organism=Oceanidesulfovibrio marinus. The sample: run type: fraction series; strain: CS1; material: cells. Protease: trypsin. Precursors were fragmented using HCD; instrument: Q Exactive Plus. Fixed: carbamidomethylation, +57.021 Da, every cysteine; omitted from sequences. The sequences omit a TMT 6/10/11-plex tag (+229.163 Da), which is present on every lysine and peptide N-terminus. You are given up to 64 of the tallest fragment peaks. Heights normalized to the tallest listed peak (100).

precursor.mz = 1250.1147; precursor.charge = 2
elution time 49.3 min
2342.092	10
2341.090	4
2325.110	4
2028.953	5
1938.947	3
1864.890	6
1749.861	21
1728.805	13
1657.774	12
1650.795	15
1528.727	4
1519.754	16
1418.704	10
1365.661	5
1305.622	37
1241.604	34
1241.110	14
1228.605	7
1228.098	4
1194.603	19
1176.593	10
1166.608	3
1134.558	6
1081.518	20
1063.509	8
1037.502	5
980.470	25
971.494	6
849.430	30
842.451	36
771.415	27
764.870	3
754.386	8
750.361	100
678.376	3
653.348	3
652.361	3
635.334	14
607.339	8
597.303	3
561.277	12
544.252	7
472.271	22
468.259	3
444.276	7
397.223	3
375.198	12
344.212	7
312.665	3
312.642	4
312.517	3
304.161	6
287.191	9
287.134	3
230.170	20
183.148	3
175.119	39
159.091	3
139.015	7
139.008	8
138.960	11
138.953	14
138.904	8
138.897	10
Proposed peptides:
- GGQYDVMTIGNYEAPIWAER | 99%
Modifications: only the fixed ones; Molecular formula: C109[13C]4H168N27[15N]O34S; Theoretical neutral mass: 2498.2103 Da; Mass error: +1.8 ppm; Explained intensity: 85%; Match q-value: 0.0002; Order not fixed by the main ion series: G10-N11, P15-I16
Peak labels:
y1 +R	175.12
y2 +E	304.16
y3 +A	375.20
y4 +W	561.28
y6 +PI	771.42
y7 +A	842.45
y8 +E	971.49
y9 +Y	1134.56
y11 +GN	1305.62
y12 +I	1418.70
y13 +T	1519.75
y14 +M	1650.80
y15 +V	1749.86
y16 +D	1864.89
b1 +G	287.19
b2 +G	344.21
b3 +Q	472.27
b4 +Y	635.33
b5 +D	750.36
b6 +V	849.43
b7 +M	980.47
b8 +T	1081.52
b9 +I	1194.60
b11 +GN	1365.66
b12 +Y	1528.73
b13 +E	1657.77
b14 +A	1728.81
b16 +PI	1938.95
b19 +WAE	2325.11
y2-NH3	287.13
y4-NH3	544.25
y6-NH3	754.39
b8-H2O	1063.51
b9-H2O	1176.59
a3	444.28
a4	607.34
a9	1166.61
precursor-H2O++	1241.11
precursor-NH3++	1241.60
internal-PIW	397.22
internal-APIW	468.26
internal-PIWAE	597.30
immonium W	159.09
tag ion	230.17